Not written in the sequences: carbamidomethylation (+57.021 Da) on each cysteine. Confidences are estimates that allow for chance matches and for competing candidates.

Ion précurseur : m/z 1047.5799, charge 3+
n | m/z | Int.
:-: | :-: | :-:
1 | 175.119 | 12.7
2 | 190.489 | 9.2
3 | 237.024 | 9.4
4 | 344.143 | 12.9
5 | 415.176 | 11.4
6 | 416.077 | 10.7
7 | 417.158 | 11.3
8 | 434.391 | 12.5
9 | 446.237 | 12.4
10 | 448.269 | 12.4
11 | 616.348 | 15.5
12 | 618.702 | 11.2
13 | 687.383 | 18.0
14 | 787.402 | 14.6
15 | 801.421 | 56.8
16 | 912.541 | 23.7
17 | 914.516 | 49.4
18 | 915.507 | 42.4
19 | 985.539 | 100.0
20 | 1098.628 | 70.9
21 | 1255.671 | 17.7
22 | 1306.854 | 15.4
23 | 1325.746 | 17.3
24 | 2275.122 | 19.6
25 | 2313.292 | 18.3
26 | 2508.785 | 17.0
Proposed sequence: KIEEIISVIDDIAFQTNLLALNAAVEAAR
Assignment confidence: high, 90%
Monoisotopic mass: 3139.7129 Da
Precursor error: +1.6 ppm
Intensity explained: 67%
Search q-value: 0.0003
Measured neutral mass: 3139.718 Da
Peak assignments:
- y10, 985.54
- y11, 1098.63
- y8, 801.42
- y9, 914.52
- b8, 912.54
- y7, 687.38
- b11, 1255.67
- y13, 1325.75
- y6, 616.35
- internal IDD, 344.14
- y1, 175.12
- b8-NH3^2+, 448.27
- y4, 446.24

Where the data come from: Sample details: organism: Bdellovibrio bacteriovorus; material: cells; extract: whole cell extract; method: Q Exactive, HCD, 120 min gradient. Protease for the digest: trypsin. Fragmentation mode: HCD.